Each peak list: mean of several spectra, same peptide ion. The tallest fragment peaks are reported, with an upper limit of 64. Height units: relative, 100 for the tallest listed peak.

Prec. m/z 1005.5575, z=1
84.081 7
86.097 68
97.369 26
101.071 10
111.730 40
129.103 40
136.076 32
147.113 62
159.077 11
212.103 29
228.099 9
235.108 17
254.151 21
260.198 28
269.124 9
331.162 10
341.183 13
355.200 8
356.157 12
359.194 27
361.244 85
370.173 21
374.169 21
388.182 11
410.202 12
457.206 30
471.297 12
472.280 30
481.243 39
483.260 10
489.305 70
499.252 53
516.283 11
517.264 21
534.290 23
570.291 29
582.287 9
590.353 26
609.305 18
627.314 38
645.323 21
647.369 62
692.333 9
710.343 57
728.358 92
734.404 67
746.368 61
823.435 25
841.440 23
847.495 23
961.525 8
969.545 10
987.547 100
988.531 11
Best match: ASLSGTQTIK, 99%
Formula: C42H76N12O16; Calculated mass: 1004.5502 Da; Source protein: Chaperone protein ClpB (clpB, P63284); Position in protein: 467-476; Taxon: Escherichia coli
Fragment annotation: prec-H2O 987.547; b8-H2O 728.358; y3 361.244; y4 489.305; L/I immonium 86.097; y7 734.404; y6 647.369; y1 147.113; b8 746.368; b6-H2O 499.252; y1-H2O 129.103; b7-H2O 627.314; y2 260.198; b4 359.194; y5 590.353; b9-H2O 841.440; y8 847.495; b7 645.323; SGTQ internal 374.169; b6 517.264; y4-H2O 471.297; GTQT internal 388.182; prec-NH3 988.531; b2 159.077; Q immonium 101.071; TQT internal 331.162; K-NH3 immonium 84.081

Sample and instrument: Organism of origin: Escherichia coli. Fragmented by HCD.